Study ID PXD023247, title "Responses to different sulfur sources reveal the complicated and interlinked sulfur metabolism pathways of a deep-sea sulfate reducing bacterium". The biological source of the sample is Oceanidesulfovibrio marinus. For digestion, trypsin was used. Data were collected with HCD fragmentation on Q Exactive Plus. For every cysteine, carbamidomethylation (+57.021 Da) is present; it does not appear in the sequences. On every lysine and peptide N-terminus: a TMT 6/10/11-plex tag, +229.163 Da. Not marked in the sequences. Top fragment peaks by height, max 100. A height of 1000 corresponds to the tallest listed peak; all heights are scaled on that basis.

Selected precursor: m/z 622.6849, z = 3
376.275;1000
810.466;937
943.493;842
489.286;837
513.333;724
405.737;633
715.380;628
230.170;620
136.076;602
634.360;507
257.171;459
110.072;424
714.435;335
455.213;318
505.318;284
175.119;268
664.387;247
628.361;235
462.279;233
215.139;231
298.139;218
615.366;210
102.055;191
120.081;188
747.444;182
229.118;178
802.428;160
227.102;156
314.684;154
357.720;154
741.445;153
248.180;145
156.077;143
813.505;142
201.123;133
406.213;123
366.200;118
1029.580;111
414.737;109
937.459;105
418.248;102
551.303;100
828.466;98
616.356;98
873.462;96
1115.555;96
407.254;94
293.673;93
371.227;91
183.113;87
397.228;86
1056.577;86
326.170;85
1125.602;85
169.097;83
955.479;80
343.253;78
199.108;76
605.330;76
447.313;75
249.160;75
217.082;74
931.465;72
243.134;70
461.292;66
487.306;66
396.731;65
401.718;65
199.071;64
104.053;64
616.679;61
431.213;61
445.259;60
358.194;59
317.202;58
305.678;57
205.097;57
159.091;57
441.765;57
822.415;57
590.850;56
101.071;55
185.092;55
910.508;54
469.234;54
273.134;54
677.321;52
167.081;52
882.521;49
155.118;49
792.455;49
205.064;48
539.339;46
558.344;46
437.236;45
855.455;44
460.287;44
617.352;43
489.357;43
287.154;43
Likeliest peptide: STAPELDLS(-h2o)LDHK
Chance of being right: 0.90
Formula: C77[13C]8H138N18[15N]2O26
Calculated mass: 1865.0300 Da
Mass error: +1.5 ppm
Intensity explained: 61%
Bonds covered: 11 of 12
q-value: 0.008
Residues the ladder does not order: P4-E5
Matched peaks:
* 102.055 = Imm-E
* 110.072 = Imm-H
* 155.118 = LS(-h2o)-28 internal
* 169.097 = AP internal
* 183.113 = LS(-h2o) internal
* 199.108 = PE-28 internal
* 201.123 = LD-28 internal
* 215.139 = EL-28 internal
* 227.102 = PE internal
* 229.118 = LD internal
* 230.170 = cleaved tag
* 243.134 = EL internal
* 257.171 = y2^2+
* 298.139 = APE internal
* 305.678 = y3-18^2+
* 314.684 = y3^2+
* 317.202 = b1
* 371.227 = y4^2+
* 376.275 = y1
* 396.731 = y5-18^2+
* 397.228 = y5-17^2+
* 405.737 = y5^2+
* 418.248 = b2
* 455.213 = PELD internal
* 461.292 = a3
* 462.279 = y6^2+
* 489.286 = b3
* 513.333 = y2
* 616.679 = precursor-18^3+
* 628.361 = y3
* 715.380 = b5
* 741.445 = y4
* 792.455 = y5-18
* 810.466 = y5
* 828.466 = b6
* 943.493 = b7
* 1056.577 = b8
* 1125.602 = b9